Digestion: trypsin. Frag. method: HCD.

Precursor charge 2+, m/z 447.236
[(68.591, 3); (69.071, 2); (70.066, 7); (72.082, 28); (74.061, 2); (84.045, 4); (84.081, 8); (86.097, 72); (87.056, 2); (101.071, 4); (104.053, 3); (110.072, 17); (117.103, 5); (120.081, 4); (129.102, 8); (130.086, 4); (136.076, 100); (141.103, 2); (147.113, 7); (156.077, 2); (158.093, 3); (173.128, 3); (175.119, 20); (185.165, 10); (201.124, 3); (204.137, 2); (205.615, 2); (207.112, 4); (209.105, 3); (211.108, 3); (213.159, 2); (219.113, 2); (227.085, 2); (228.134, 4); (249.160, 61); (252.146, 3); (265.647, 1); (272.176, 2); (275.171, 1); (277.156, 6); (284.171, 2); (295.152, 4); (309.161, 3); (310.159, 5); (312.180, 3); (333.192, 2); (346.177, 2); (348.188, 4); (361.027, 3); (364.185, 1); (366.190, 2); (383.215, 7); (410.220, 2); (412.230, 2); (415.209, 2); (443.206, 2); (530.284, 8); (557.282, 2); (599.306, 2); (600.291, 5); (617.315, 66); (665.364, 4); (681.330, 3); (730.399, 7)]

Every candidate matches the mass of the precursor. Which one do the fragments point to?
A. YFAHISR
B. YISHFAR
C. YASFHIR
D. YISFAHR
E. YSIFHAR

Answer D: YISFAHR.

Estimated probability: 99%
Matched peaks: 175.12: y1, 312.18: y2, 383.22: y3, 530.28: y4, 265.65: y4^2+, 617.32: y5, 309.16: y5^2+, 730.40: y6, 277.16: b2, 364.19: b3, 158.09: y1-NH3, 295.15: y2-NH3, 366.19: y3-NH3, 599.31: y5-H2O, 600.29: y5-NH3, 346.18: b3-H2O, 249.16: a2, 173.13: internal-IS-CO, 201.12: internal-IS, 209.11: internal-AH, 219.11: internal-FA, 443.21: internal-SFAH, 86.10: Imm-L/I, 110.07: Imm-H, 120.08: Imm-F, 136.08: Imm-Y